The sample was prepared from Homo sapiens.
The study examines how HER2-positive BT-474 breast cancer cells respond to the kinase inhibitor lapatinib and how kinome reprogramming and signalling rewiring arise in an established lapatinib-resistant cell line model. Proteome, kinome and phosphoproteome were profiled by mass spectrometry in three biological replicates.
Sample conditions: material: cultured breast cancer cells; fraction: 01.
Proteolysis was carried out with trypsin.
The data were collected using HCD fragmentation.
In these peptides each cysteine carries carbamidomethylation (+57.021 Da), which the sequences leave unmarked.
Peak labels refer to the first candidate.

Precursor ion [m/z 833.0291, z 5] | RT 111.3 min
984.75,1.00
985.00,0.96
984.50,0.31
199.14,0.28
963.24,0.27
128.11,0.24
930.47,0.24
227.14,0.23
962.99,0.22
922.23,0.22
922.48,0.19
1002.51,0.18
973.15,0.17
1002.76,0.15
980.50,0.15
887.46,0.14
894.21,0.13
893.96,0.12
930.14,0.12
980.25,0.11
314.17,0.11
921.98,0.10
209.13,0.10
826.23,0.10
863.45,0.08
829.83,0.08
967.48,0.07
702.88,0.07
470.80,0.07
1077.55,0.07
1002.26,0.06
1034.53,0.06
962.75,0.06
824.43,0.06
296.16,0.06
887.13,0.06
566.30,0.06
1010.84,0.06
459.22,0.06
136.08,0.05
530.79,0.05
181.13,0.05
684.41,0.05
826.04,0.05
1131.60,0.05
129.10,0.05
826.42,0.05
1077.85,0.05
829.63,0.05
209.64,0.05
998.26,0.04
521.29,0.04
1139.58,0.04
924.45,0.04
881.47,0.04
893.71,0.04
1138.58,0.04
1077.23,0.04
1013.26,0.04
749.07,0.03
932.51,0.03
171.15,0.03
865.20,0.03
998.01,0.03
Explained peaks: 684.41 (y7), 470.80 (y9^2), 702.88 (y12^2), 824.43 (y14^2), 749.07 (y19^3), 863.45 (y22^3), 887.13 (y23^3), 930.14 (y24^3), 973.15 (y25^3), 1010.84 (y26^3), 1034.53 (y27^3), 227.14 (b2), 314.17 (b3), 932.51 (b8), 530.79 (b9^2), 1131.60 (b10), 566.30 (b10^2), 129.10 (y1-H2O), 209.13 (b2-H2O), 296.16 (b3-H2O), 459.22 (b4-H2O), 128.11 (a1), 199.14 (a2), 829.63 (precursor-NH3^5), 136.08 (imm Y), 829.83 (precursor-NH3^5 M+1), 887.46 (y23^3 M+1), 930.47 (y24^3 M+1)
Peptide call: (+42.01)-LASYLDKVQALEEANNDLENKIQDWYDKKGPAAIQK - probable, 90%
Modifications: acetylation on the N-terminus | Formula: C185H290N48O61 | Calculated monoisotopic mass: 4160.1066 Da | Error: +0.6 ppm | Backbone bonds with an ion: 14 of 35 | From protein: Keratin, type I cytoskeletal 9 (KRT9, P35527) | Residues: 164-199 | Stretches of unproven order: L1-A2, Y4-V8, N15-D17, L18-I22, Q23-D24, W25-D27, G30-K36